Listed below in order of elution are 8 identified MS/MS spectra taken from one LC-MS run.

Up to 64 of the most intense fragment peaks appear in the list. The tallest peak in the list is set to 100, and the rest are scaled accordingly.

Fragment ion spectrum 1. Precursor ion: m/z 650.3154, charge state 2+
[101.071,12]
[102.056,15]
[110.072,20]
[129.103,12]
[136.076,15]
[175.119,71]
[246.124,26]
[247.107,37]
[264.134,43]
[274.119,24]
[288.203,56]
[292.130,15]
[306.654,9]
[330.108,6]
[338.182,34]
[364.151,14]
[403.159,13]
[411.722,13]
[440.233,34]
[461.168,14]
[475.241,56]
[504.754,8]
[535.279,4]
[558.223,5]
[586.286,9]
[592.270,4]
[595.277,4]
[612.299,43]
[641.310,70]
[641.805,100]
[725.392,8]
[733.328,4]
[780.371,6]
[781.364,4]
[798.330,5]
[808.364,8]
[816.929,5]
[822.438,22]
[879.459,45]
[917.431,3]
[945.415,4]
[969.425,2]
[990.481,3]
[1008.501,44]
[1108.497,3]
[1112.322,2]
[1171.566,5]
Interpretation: QYEGPLHHYR
Match confidence: 99%
Other contenders: none close
Peak assignments: a1 (101.071); Imm-E (102.056); Imm-H (110.072); Imm-Y (136.076); y1 (175.119); a2 (264.134); b2-H2O (274.119); b2 (292.130); y2 (338.182); b3-H2O (403.159); y6²⁺ (411.722); y7²⁺ (440.233); b4-NH3 (461.168); y3 (475.241); y8²⁺ (504.754); b5-NH3 (558.223); y9²⁺ (586.286); y4-NH3 (595.277); y4 (612.299); precursor-H2O²⁺ (641.310); precursor-NH3²⁺ (641.805); b7-NH3 (808.364); y6 (822.438); y7 (879.459); b8-NH3 (945.415); y8 (1008.501); y9 (1171.566)

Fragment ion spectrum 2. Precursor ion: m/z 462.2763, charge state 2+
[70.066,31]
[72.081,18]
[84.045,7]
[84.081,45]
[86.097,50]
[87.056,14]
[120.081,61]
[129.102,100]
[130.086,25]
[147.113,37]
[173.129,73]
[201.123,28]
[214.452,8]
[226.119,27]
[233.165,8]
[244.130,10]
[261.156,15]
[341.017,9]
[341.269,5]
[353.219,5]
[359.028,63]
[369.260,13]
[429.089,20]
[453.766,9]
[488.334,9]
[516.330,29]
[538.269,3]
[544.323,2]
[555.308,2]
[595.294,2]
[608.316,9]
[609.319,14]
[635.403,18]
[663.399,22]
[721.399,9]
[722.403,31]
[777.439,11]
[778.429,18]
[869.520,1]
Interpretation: RLVFFNK
Match confidence: 95%
Other contenders: none close
Peak assignments: Imm-V (72.081); Imm-K-NH3 (84.081); Imm-L/I (86.097); Imm-N (87.056); Imm-F (120.081); y1-H2O (129.102); y1-NH3 (130.086); y1 (147.113); y2-NH3 (244.130); y2 (261.156); a3 (341.269); b3 (369.260); precursor-NH3²⁺ (453.766); a4 (488.334); b4 (516.330); y4-NH3 (538.269); a5 (635.403); b5 (663.399); b6 (777.439)

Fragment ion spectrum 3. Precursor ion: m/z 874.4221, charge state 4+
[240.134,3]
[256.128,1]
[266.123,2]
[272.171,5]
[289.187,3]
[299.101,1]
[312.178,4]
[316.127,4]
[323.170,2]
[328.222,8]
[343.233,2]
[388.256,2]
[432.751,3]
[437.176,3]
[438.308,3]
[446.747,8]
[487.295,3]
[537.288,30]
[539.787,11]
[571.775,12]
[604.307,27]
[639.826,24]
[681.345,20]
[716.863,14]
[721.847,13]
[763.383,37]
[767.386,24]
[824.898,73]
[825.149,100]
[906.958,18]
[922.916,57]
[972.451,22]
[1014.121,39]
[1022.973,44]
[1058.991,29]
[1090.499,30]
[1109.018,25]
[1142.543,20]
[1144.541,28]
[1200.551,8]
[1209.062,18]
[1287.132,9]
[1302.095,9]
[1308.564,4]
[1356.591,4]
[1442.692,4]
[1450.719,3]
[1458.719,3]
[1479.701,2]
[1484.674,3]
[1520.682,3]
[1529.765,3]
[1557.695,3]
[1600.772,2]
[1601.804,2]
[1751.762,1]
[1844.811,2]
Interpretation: ILTKPDSHWEATATVSEADNSVHQNPEPQHR
Match confidence: 90%
Other contenders: none close
Peak assignments: internal HQ (266.123); y2 (312.178); internal WE (316.127); b3 (328.222); internal LTK (343.233); internal PDSH (437.176); b4-H2O (438.308); b8²⁺ (446.747); y4 (537.288); b9²⁺ (539.787); y9²⁺ (571.775); b10²⁺ (604.307); b11²⁺ (639.826); b12-H2O²⁺ (681.345); b13-H2O²⁺ (716.863); y12²⁺ (721.847); y6 (763.383); b14-H2O²⁺ (767.386); y16²⁺ (922.916); y17²⁺ (972.451); y18²⁺ (1022.973); y20²⁺ (1109.018); y9 (1142.543); y21²⁺ (1144.541); y22-NH3²⁺ (1200.551); y22²⁺ (1209.062); y23²⁺ (1302.095); y12 (1442.692); b13 (1450.719); b27²⁺ (1479.701); y16 (1844.811)

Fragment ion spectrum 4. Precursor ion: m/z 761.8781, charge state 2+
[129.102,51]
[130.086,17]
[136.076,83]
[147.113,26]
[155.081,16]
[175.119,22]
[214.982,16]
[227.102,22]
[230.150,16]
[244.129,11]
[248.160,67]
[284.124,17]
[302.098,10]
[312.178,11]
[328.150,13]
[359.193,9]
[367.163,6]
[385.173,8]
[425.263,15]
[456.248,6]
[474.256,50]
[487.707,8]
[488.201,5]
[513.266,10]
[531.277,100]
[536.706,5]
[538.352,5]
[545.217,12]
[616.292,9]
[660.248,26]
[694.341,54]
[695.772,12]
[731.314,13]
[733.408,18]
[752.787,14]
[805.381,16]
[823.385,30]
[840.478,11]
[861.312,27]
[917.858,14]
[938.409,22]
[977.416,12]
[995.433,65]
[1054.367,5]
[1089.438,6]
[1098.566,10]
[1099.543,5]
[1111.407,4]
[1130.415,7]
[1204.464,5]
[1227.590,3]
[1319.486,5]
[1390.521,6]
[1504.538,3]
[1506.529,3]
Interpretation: [Gln->pyro-Glu]-QALEEENSTILHR
Match confidence: 90%
Other contenders: none close
Peak assignments: a2 (155.081); y1 (175.119); y2 (312.178); y3 (425.263); y4 (538.352); y7 (840.478); y9 (1098.566); y10 (1227.590)

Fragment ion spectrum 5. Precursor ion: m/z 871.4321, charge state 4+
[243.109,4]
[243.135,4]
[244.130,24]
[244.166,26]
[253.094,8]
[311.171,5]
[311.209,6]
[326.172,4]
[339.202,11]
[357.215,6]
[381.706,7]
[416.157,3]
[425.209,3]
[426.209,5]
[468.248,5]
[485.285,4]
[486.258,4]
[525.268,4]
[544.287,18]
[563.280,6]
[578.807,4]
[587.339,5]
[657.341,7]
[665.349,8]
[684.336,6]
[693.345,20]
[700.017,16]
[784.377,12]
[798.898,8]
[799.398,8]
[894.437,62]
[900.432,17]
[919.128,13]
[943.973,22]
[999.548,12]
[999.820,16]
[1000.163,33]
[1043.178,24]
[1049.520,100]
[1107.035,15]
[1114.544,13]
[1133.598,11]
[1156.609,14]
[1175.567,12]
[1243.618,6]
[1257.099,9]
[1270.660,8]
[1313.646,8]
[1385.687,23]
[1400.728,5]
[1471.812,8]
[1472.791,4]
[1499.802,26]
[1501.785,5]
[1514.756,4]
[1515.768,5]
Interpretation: AATLEGWKLYHDPNVNGGTELEPVEGNPYRR
Match confidence: 90%
Other contenders: none close
Peak assignments: internal LE (243.135); b3 (244.130); internal HD (253.094); internal PNV (311.171); internal EPV (326.172); b4-H2O (339.202); b4 (357.215); y6²⁺ (381.706); internal YHD (416.157); b5-H2O (468.248); internal GWKL (485.285); b5 (486.258); b6-H2O (525.268); y9²⁺ (544.287); y11²⁺ (665.349); b12-H2O²⁺ (684.336); b12²⁺ (693.345); y19³⁺ (700.017); b14²⁺ (798.898); b22³⁺ (799.398); y16²⁺ (894.437); y17²⁺ (943.973); y26³⁺ (999.820); y26³⁺+i (1000.163); y19²⁺ (1049.520); y20²⁺ (1107.035); b10 (1133.598); y21²⁺ (1175.567); y22²⁺ (1257.099); b11 (1270.660); y23²⁺ (1313.646); b12 (1385.687)

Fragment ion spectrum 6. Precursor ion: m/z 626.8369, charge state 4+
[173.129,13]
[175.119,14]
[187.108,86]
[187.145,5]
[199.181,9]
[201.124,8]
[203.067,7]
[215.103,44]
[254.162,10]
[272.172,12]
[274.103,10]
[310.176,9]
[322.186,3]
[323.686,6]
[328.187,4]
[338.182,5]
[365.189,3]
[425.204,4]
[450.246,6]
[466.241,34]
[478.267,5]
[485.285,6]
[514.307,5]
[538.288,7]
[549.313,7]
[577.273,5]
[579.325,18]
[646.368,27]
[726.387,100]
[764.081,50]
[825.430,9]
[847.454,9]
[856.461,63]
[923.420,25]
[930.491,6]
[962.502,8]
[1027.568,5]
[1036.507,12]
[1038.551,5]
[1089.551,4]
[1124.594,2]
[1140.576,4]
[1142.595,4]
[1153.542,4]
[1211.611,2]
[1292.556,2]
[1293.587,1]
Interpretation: DVIPRPDPGTSDLREPLPVQFR
Match confidence: 90%
Other contenders: none close
Peak assignments: y1 (175.119); a2 (187.108); internal SD (203.067); b2 (215.103); internal PR (254.162); b3-H2O (310.176); y2 (322.186); y5²⁺ (323.686); b3 (328.187); y3 (450.246); internal PRPD (466.241); y4 (549.313); y5 (646.368); y19³⁺ (726.387); y20³⁺ (764.081); y15-H2O²⁺ (847.454); y15²⁺ (856.461); y17²⁺ (962.502)

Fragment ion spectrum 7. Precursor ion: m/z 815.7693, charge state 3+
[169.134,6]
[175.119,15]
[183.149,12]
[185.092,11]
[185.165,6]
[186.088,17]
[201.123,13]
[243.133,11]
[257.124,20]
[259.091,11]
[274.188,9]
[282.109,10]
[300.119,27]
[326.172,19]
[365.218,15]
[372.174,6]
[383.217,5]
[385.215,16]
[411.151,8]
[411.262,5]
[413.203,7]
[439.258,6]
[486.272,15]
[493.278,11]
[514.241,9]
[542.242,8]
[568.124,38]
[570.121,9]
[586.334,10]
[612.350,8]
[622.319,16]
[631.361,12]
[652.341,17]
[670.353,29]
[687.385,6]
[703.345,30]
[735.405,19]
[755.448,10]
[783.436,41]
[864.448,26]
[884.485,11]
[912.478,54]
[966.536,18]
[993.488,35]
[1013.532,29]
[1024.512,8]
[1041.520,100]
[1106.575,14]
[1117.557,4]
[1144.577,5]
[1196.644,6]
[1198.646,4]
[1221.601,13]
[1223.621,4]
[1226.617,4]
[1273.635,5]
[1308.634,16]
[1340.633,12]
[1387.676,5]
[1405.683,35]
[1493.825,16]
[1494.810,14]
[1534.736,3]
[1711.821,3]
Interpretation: NAAWAPLDLPSIVSEHLPMKQK
Match confidence: 90%
Other contenders: none close
Peak assignments: b2 (186.088); b3 (257.124); b5 (514.241); y5 (631.361); y17²⁺ (966.536); y10 (1196.644); y13 (1493.825)
Another precursor seems to contribute: RIDTPSLEEPSDLEELEQFAK (3+), giving y3 (365.218); y4 (493.278); y5 (622.319); b6 (670.353); y6 (735.405); b7 (783.436); y7 (864.448); b8 (912.478); y8 (993.488); b9 (1041.520); y9 (1106.575); y10 (1221.601); y11 (1308.634); b12 (1340.633); y12 (1405.683); y13 (1534.736)

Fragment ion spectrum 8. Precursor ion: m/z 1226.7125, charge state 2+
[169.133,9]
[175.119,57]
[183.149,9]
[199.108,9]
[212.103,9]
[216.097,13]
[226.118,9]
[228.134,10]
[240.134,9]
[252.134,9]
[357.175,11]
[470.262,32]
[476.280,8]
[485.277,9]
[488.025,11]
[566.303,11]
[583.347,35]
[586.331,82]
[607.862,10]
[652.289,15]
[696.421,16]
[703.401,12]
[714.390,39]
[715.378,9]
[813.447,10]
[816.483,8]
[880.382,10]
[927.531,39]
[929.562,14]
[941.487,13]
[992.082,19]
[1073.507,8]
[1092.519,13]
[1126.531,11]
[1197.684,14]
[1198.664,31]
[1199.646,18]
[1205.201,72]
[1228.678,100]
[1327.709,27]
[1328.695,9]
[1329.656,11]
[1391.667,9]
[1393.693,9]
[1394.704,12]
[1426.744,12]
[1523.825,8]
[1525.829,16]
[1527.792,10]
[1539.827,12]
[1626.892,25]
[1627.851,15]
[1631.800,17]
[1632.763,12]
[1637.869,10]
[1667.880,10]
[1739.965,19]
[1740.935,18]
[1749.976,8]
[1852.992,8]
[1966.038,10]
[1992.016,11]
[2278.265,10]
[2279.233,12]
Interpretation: IINELILTAQEREILGGLTVTR
Match confidence: 90%
Other contenders: none close
Peak assignments: y1 (175.119); internal LGG (228.134); internal INE (357.175); b4 (470.262); y4 (476.280); b5-NH3 (566.303); b5 (583.347); y11²⁺ (607.862); b6 (696.421); y7 (703.401); y15-H2O²⁺ (813.447); y8 (816.483); y9 (929.562); y18²⁺ (992.082); y11-NH3 (1197.684); b13 (1523.825); y14-NH3 (1525.829); y15-NH3 (1626.892); y16-NH3 (1739.965); b15 (1749.976); b21 (2278.265)

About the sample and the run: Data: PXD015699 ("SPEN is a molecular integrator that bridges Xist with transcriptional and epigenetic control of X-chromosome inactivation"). organism=Mus musculus. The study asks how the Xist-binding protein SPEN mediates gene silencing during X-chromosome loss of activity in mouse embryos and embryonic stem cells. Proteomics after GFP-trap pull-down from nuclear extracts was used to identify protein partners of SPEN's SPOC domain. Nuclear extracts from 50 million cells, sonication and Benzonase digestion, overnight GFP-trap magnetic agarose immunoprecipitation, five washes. The sample: material: nuclear extract; extract: GFP-trap immunoprecipitate. Proteolysis: trypsin. Measured on Q Exactive HF-X (HCD).